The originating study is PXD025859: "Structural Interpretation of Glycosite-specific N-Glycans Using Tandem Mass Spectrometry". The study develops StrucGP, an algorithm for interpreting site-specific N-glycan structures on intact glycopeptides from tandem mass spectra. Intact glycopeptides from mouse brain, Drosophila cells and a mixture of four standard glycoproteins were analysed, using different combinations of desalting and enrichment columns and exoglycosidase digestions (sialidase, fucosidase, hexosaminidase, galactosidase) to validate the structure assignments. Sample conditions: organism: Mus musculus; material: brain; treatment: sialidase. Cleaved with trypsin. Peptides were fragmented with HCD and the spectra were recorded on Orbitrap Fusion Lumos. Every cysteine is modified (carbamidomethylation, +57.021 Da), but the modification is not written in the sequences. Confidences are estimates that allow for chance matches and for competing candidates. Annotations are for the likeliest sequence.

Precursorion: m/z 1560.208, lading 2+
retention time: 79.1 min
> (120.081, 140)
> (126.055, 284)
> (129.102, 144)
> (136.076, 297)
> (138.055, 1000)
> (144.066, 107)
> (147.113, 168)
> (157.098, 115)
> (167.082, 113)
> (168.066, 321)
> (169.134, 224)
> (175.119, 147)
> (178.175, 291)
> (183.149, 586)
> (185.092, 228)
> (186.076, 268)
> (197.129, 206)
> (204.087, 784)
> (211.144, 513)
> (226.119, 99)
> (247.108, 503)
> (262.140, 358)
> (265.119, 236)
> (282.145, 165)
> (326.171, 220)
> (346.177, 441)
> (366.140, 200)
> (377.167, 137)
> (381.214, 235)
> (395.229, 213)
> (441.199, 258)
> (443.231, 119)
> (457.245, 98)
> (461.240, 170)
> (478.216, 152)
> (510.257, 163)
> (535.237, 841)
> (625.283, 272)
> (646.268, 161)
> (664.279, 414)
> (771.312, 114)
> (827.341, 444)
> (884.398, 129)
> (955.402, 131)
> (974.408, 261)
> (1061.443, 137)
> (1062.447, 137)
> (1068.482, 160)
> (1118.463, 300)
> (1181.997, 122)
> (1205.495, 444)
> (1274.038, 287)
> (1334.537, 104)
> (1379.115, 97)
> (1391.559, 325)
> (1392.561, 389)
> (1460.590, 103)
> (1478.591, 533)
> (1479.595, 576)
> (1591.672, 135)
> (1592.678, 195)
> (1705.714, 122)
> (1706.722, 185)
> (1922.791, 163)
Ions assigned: 147.113 y1 +K; 262.140 y2 +D; 377.167 y3 +D; 478.216 y4 +T; 535.237 y5 +G; 664.279 y6 +E; 827.341 y7 +Y; 974.408 y8 +F; 1061.443 y9 +S; 1118.463 y10 +G; 1205.495 y11 +S; 1334.537 y12 +E; 1391.559 y13 +G; 1478.591 y14 +S; 1591.672 y15 +L; 1705.714 y16 +N; 265.119 b2 +YT; 461.240 b4 +VP; 129.102 y1-H2O; 646.268 y6-H2O; 1460.590 y14-H2O; 247.108 b2-H2O; 346.177 b3-H2O; 443.231 b4-H2O; 157.098 internal PS-CO; 167.082 internal PS-H2O; 169.134 internal VP-CO; 183.149 internal PL-CO; 185.092 internal PS; 197.129 internal VP; 211.144 internal PL; 282.145 internal PSP; 326.171 internal PVQ(deam); 381.214 internal PSPV; 395.229 internal PLPS; 441.199 internal PVQ(deam)D; 510.257 internal PSPVQ(deam); 625.283 internal PSPVQ(deam)D; 120.081 immonium F; 136.076 immonium Y; 1062.447 y9 isotope; 1392.561 y13 isotope; 1479.595 y14 isotope; 1592.678 y15 isotope; 1706.722 y16 isotope
Likeliest peptide: YTVPLPSPVQ(deam)DSENLSGESGSFYEGTDDK
Reliability: doubtful, 35%
Could also be: YTVPLPSPVQDSEN(deam)LSGESGSFYEGTDDK, doubtful, 30%; YTVPLPSPVQDSENLSGESGSFYEGTDDK via the M+1 peak, doubtful, 25%